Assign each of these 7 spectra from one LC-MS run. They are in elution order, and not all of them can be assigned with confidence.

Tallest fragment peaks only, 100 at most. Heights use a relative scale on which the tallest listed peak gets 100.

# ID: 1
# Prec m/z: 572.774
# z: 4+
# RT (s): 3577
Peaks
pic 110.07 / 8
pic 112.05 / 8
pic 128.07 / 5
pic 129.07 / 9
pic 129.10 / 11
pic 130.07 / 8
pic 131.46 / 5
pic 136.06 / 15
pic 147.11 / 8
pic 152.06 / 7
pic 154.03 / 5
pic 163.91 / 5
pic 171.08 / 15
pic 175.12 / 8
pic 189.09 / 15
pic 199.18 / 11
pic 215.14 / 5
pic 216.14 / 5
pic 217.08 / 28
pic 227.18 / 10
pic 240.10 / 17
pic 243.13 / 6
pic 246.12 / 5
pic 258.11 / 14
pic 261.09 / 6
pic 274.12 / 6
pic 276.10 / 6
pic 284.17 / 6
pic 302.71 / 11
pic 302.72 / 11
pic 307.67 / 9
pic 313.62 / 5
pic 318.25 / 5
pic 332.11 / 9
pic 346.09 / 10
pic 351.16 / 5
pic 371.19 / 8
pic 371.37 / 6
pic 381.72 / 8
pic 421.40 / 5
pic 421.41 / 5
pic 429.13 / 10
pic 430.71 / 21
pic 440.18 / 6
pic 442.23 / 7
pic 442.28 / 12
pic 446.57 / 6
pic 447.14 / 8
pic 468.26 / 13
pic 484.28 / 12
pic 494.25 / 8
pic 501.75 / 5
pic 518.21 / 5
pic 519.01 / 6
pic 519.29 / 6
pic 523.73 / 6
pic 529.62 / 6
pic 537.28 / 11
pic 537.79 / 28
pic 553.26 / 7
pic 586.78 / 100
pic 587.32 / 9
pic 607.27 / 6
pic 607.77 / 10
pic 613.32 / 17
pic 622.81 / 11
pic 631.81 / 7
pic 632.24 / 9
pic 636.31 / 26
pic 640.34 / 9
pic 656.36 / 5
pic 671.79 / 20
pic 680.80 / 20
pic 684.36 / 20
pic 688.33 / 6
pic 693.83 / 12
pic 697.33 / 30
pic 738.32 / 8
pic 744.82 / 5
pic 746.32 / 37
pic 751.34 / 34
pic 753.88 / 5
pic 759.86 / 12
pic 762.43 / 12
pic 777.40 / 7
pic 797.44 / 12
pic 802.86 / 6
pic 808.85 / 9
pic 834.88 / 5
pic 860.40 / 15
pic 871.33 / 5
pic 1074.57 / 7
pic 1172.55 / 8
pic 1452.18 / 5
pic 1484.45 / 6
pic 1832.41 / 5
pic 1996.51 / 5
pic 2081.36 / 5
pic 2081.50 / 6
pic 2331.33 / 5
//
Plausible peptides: {"LLEQEALMEQQDPKS[+79.9663]PSHK": 0.99}
PTMs: phosphorylation on S15
Theoretical neutral mass: 2287.0556 Da
Peak labels: 746.32 y12++, 697.33 y12-H3PO4++, 430.71 y7++, 680.80 y11++, 684.36 b6, 671.79 y11-H2O++, 613.32 b5, 860.40 y7, 468.26 y4, 797.44 b7, 484.28 b4, 762.43 y7-H3PO4, 537.28 y5-H3PO4, 129.10 y1-H2O, 199.18 a2, 607.77 y10-NH3++, 227.18 b2, 110.07 imm. H, 371.19 LEQ internal, 147.11 y1, 381.72 y7-H3PO4++, 631.81 y11-H3PO4++, 442.23 QEAL internal, 607.27 y10-H2O++, 802.86 y13++, 284.17 y2, 656.36 a6, 753.88 y13-H3PO4++

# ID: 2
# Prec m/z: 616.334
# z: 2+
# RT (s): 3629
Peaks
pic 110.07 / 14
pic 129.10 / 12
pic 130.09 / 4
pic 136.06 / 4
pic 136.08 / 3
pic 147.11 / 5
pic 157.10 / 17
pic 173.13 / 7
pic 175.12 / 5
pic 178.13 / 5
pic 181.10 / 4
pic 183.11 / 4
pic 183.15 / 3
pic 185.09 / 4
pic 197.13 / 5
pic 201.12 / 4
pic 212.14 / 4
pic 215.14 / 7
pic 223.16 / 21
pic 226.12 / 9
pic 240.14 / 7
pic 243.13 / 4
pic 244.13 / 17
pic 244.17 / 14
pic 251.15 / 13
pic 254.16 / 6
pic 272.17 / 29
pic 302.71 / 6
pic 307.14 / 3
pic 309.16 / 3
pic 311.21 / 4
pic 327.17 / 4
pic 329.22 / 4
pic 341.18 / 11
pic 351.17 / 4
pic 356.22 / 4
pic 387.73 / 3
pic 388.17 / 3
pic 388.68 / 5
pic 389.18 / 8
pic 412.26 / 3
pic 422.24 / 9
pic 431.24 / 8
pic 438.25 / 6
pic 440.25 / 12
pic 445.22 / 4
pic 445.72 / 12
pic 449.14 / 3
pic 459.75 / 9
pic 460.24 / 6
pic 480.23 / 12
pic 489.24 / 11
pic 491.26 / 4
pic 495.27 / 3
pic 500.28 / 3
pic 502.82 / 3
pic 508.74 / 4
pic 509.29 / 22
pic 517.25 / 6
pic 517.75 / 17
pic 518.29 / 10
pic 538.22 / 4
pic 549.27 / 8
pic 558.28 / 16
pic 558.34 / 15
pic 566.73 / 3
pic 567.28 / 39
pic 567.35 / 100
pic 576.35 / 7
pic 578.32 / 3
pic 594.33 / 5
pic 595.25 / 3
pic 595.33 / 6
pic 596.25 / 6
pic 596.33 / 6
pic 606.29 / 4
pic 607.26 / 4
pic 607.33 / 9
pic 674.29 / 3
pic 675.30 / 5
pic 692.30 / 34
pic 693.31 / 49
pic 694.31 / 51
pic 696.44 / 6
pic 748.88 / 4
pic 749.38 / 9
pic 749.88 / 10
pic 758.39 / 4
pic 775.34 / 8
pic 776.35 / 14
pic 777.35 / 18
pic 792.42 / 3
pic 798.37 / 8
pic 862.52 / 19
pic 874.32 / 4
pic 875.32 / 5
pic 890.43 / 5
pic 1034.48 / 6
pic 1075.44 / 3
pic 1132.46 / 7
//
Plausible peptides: {"ELLLARPS[+79.9663]PR": 0.95}
PTMs: phosphorylation on S8
Theoretical neutral mass: 1230.6486 Da
Peak labels: 567.35 p-H3PO4++, 272.17 y2, 862.52 b8-H3PO4, 607.33 p-H2O++, 215.14 a2, 696.44 b6, 254.16 y2-H2O, 438.25 y4-H3PO4, 175.12 y1, 675.30 y5-NH3, 243.13 b2, 356.22 b3, 502.82 y9-H3PO4++, 495.27 y8++

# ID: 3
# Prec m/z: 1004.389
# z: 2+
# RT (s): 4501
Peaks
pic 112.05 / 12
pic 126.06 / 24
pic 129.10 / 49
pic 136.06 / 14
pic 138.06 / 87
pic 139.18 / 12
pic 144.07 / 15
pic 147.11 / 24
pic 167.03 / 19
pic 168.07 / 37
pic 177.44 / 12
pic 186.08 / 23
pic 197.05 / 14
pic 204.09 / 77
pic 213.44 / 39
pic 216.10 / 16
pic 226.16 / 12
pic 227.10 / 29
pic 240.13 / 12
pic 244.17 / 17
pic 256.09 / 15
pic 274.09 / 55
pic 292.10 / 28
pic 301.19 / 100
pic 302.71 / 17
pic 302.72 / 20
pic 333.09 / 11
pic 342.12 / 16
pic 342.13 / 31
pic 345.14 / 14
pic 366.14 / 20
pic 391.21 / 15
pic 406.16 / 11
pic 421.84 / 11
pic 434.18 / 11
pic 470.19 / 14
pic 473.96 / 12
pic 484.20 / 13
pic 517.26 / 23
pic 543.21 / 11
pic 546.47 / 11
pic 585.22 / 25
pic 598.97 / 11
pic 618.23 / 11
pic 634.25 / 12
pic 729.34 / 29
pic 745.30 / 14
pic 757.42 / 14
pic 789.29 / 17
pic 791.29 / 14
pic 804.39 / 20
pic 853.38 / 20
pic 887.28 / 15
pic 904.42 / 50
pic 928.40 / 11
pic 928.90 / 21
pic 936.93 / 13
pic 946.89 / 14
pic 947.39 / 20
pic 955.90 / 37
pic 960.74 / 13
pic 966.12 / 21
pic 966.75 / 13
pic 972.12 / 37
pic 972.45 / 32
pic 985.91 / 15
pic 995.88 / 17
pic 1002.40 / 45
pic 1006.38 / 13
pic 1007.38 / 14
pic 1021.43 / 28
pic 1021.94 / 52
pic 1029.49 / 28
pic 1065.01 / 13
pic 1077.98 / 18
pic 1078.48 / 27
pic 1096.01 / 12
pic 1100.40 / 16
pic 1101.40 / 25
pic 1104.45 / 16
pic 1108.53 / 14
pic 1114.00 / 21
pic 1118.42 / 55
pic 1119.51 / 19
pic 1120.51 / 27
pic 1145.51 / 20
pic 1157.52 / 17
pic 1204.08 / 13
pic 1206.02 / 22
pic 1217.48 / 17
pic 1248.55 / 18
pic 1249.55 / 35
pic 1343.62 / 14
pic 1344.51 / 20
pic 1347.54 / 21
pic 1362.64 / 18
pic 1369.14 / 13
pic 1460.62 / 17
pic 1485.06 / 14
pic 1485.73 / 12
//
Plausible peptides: {"TDDGC[+57.0215]LENTPDTAEFS[+79.9663]R": 0.90}
PTMs: carbamidomethylation on C5 and phosphorylation on S16
Theoretical neutral mass: 2006.7565 Da
Peak labels: 904.42 y8-H3PO4, 1002.40 y8, 1119.51 y10-H3PO4, 1248.55 y11-H3PO4, 1217.48 y10, 995.88 p-NH3++, 342.12 y2, 391.21 y3-H3PO4, 1007.38 b9 isotope, 791.29 b7, 1006.38 b9, 618.23 y4

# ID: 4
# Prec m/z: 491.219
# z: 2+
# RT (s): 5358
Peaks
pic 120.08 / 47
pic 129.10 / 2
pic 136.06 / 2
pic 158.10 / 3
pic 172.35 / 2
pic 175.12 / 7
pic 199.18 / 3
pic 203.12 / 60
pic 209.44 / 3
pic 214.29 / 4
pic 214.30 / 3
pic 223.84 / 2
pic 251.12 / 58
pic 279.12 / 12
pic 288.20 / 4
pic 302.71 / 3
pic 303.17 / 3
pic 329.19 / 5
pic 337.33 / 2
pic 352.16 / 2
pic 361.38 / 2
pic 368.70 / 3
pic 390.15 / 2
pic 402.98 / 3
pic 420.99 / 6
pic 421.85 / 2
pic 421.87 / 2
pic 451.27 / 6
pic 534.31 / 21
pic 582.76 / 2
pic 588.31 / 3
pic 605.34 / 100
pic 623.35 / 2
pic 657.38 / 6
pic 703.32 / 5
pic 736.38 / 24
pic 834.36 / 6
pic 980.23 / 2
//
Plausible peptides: {"FMAT[+79.9663]YLR": 0.99}
PTMs: phosphorylation on T4
Theoretical neutral mass: 980.4191 Da
Peak labels: 605.34 y5-H3PO4, 251.12 a2, 120.08 imm. F, 736.38 y6-H3PO4, 534.31 y4-H3PO4, 279.12 b2, 175.12 y1, 451.27 y3, 834.36 y6, 703.32 y5, 288.20 y2, 303.17 y5-H3PO4++, 368.70 y6-H3PO4++, 352.16 y5++

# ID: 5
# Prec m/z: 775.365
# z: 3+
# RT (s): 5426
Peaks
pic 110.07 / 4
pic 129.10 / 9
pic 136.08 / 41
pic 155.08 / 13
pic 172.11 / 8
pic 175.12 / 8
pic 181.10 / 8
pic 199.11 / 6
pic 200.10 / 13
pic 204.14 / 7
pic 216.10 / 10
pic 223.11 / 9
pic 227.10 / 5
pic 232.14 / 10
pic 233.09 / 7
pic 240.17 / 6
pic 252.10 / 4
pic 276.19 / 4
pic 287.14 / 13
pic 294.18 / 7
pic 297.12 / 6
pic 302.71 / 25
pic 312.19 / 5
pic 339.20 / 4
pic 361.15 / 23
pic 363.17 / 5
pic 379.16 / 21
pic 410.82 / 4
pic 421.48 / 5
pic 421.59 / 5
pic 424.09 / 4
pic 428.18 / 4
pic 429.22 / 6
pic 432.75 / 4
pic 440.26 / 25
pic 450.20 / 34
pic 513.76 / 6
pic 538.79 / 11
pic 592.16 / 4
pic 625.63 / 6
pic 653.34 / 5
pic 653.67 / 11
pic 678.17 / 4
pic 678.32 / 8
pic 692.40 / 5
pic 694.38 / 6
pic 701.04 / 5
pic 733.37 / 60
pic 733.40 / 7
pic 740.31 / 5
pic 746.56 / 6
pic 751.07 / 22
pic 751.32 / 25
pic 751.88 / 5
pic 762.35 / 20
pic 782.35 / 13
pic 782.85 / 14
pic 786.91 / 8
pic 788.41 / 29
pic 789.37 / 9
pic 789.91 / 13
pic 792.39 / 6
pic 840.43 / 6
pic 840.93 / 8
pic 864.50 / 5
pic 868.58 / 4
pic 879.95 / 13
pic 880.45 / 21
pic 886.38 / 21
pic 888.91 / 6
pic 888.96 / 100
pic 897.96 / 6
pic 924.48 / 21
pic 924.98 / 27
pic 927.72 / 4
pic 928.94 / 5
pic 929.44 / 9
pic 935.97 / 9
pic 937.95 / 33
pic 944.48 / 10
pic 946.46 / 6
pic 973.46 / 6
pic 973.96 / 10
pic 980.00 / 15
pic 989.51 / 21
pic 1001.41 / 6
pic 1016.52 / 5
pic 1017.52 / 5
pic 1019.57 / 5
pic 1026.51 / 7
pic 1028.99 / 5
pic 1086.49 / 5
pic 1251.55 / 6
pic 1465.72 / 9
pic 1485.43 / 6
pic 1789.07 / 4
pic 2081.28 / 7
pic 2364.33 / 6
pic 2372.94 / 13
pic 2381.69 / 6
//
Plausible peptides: {"YSQAPTLPSGAHLDPYVAGS[+79.9663]GR": 0.99}
PTMs: phosphorylation on S20
Theoretical neutral mass: 2323.0634 Da
Peak labels: 888.96 y18-H3PO4++, 733.37 y15-H3PO4++, 136.08 imm. Y, 450.20 b4, 937.95 y18++, 788.41 y8-H3PO4, 924.98 y19-H3PO4++ isotope, 361.15 b3-H2O, 886.38 y8, 379.16 b3, 924.48 y19-H3PO4++, 782.85 y15++ isotope, 287.14 SQA internal, 200.10 QA internal, 782.35 y15++, 789.91 y16-H3PO4++, 232.14 y2, 973.96 y19++ isotope, 216.10 SQ internal, 223.11 a2, 1465.72 y15-H3PO4, 929.44 y18-NH3++, 175.12 y1, 172.11 QA-CO internal, 181.10 PT-H2O internal, 233.09 b2-H2O, 294.18 PTL-H2O internal, 1026.51 b21-H3PO4++, 429.22 y5-H3PO4, 199.11 PT internal, 1251.55 y11, 1001.41 y9, 973.46 y19++, 840.43 b8-H2O, 1017.52 y10-H3PO4 isotope, 1028.99 y20-NH3++, 1016.52 y10-H3PO4, 928.94 y18-H2O++, 312.19 PTL internal, 653.34 b13-H2O++, 110.07 imm. H

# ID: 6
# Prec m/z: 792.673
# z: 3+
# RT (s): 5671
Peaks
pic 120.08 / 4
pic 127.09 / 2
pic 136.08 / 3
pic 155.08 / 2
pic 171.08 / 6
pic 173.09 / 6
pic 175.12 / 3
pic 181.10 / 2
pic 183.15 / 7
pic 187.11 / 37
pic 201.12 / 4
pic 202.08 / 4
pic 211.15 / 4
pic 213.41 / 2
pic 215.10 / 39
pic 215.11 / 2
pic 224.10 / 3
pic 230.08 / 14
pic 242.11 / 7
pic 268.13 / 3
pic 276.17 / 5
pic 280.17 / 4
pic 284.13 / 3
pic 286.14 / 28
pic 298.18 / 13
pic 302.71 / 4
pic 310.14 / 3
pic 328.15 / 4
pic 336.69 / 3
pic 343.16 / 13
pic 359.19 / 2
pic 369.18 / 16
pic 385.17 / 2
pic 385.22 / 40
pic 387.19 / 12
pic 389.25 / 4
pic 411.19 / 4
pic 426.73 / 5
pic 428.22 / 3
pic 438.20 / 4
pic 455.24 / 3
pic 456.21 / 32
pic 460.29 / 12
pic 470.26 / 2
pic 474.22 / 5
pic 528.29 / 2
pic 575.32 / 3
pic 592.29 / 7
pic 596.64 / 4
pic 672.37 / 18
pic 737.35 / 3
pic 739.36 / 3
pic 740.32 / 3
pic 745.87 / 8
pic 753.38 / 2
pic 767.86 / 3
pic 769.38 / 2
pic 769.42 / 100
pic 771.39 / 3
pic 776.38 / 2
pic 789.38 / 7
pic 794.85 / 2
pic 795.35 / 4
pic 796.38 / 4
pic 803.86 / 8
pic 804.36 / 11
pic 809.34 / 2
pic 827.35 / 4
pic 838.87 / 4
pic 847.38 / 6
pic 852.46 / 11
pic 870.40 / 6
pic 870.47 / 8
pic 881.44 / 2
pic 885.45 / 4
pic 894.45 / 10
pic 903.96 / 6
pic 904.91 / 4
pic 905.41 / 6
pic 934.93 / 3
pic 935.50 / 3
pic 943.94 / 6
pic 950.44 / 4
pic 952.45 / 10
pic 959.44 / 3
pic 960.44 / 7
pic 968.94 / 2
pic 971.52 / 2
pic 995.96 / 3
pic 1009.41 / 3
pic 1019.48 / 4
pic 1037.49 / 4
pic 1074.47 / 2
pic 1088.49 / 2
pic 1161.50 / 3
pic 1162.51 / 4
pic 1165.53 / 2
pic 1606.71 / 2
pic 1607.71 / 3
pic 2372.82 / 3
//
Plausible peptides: {"NDLQS[+79.9663]PTEHISDYGFGGVM[+15.9949]GR": 0.80}
Peak labels: 230.08 b2, 343.16 b3, 592.29 y6, 120.08 imm. F, 1162.51 y11 isotope, 796.38 y8, 202.08 a2, 950.44 b18-H3PO4++, 136.08 imm. Y, 1161.50 y11, 175.12 y1, 739.36 y7, 959.44 y9, 528.29 y6-CH4SO, 1074.47 y10

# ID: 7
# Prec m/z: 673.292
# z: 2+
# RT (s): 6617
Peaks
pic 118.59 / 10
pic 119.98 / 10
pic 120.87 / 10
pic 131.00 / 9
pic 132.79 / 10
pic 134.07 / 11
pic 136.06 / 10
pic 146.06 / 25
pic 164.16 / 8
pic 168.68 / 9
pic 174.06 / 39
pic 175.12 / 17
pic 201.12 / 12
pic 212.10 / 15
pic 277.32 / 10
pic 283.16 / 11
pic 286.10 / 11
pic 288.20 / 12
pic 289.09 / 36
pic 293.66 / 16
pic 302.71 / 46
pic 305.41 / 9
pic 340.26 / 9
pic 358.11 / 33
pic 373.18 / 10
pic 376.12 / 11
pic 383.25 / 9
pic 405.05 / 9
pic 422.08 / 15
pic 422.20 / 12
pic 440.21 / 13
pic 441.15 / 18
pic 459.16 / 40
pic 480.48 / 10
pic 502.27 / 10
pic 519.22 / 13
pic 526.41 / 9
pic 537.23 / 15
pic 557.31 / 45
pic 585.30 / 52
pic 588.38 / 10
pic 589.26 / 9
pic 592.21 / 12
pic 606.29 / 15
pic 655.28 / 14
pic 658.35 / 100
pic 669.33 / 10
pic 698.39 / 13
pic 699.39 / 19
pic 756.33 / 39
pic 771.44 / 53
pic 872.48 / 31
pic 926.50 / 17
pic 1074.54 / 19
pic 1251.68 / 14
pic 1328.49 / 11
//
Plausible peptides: {"[+42.0106]-MDSTLTAS[+79.9663]EIR": 0.99}
PTMs: acetylation on the N-terminus and phosphorylation on S8
Theoretical neutral mass: 1344.5632 Da
Peak labels: 658.35 y6-H3PO4, 771.44 y7-H3PO4, 557.31 y5-H3PO4, 459.16 b4-H2O, 174.06 b1, 756.33 y6, 289.09 b2, 358.11 b3-H2O, 872.48 y8-H3PO4, 146.06 a1, 1074.54 y10-H3PO4, 175.12 y1, 655.28 y5, 288.20 y2, 376.12 b3

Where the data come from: Material from Homo sapiens was analysed. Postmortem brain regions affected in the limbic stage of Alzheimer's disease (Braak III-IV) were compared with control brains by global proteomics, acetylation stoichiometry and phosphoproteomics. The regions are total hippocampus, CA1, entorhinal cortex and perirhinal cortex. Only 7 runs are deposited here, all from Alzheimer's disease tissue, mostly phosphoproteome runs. The sample: material: brain tissue, perirhinal cortex; clinical group: Alzheimer's disease (Braak stage III-IV); extract: Fe(III)-IMAC phosphopeptide enrichment. The digestion used trypsin. The instrument was Q Exactive HF, and the fragmentation method was HCD.